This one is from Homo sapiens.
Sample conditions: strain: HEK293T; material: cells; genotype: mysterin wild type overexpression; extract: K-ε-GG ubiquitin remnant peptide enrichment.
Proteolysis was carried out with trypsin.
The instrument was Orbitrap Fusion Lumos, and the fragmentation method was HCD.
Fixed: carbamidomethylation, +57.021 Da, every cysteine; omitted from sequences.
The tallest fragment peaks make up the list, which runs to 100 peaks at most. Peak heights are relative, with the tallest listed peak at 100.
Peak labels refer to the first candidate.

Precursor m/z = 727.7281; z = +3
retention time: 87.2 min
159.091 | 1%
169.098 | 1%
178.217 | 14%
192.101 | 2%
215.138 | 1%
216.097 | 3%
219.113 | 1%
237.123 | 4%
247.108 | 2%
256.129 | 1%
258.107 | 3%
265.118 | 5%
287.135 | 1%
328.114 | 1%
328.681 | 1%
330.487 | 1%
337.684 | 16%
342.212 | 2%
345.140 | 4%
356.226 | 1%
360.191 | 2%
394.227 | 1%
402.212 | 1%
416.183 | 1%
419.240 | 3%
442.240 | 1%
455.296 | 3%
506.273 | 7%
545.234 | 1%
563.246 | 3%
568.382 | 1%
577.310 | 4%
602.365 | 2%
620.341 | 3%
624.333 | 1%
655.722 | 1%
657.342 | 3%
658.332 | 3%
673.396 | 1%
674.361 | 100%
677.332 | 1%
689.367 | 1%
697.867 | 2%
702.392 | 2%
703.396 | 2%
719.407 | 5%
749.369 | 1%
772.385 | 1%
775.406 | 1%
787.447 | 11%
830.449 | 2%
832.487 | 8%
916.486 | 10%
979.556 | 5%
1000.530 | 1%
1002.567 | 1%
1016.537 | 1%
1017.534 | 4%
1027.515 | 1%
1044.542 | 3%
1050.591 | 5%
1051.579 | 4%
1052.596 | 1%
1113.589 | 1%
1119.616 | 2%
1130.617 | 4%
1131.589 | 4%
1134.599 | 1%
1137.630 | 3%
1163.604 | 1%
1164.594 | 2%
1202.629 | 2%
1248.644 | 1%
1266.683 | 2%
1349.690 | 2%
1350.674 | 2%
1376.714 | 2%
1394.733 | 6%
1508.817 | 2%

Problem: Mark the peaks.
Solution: 419.24 (y3 +PFR), 506.27 (y4 +S), 577.31 (y5 +A), 674.36 (y6 +P), 337.68 (y6++), 787.45 (y7 +I), 394.23 (y7++), 916.49 (y8 +E), 1044.54 (y9 +Q), 1131.59 (y10 +S), 1202.63 (y11 +A), 1349.69 (y12 +F), 265.12 (b2 +YT), 620.34 (b4 +IK[+114.0429]), 719.41 (b5 +V), 832.49 (b6 +L), 979.56 (b7 +F), 1050.59 (b8 +A), 1137.63 (b9 +S), 1394.73 (b11 +QE), 697.87 (b11++), 402.21 (y3-NH3), 657.34 (y6-NH3), 328.68 (y6-H2O++), 1027.52 (y9-NH3), 247.11 (b2-H2O), 360.19 (b3-H2O), 702.39 (b5-NH3), 1119.62 (b9-H2O), 1248.64 (b10-NH3), 624.33 (b10-H2O++), 1376.71 (b11-H2O), 689.37 (b11-NH3++), 237.12 (a2), 169.10 (internal PA), 215.14 (internal TI), 216.10 (internal SQ), 219.11 (internal FA), 256.13 (internal PAS), 258.11 (internal QE), 287.14 (internal ASQ), 342.21 (internal K[+114.0429]V), 345.14 (internal SQE), 455.30 (internal IK[+114.0429]V), 568.38 (internal IK[+114.0429]VL), 602.37 (internal K[+114.0429]VLF)

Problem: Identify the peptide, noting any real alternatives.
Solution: YTIK[+114.0429]VLFASQEIPASPFR [almost certain]

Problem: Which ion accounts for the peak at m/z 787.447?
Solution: m/z: 787.447 | Ion: y7 | Description: the last 7 residues (IPASPFR), charge 1+

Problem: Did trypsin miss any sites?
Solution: None present.